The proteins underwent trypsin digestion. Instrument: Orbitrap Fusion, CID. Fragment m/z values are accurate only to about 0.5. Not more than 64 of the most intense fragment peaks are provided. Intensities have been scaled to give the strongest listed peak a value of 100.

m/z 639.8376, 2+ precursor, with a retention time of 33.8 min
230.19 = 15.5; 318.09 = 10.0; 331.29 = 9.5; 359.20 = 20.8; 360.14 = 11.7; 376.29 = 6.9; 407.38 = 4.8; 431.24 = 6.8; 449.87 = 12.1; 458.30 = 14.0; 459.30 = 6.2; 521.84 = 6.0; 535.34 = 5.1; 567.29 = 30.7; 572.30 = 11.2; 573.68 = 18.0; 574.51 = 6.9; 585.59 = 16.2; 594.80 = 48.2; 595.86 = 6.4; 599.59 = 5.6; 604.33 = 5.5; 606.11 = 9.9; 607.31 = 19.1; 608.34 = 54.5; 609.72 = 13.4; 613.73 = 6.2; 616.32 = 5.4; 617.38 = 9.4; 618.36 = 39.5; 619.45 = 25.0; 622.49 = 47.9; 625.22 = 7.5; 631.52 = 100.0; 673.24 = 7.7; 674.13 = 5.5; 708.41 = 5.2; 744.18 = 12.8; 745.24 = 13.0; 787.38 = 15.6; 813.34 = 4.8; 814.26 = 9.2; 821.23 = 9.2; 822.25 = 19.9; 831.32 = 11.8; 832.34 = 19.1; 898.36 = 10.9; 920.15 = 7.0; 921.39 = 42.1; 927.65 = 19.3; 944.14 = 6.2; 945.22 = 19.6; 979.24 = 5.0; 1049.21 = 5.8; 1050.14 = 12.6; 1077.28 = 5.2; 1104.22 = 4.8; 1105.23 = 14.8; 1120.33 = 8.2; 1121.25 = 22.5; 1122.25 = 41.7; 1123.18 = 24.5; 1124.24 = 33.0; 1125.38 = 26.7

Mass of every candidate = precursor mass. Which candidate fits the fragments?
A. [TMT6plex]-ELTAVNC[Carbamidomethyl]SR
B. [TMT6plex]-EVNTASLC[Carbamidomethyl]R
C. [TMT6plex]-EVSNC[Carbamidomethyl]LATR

Candidate B, [TMT6plex]-EVNTASLC[Carbamidomethyl]R. The b and y ions that match come to 5 for A, 12 for B and 6 for C.

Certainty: 99%
Identified fragments:
535.34 → y4
606.11 → y5
821.23 → y7
359.20 → b1
458.30 → b2
572.30 → b3
673.24 → b4
831.32 → b6
318.09 → y2-NH3
431.24 → y3-NH3
813.34 → b6-H2O
331.29 → a1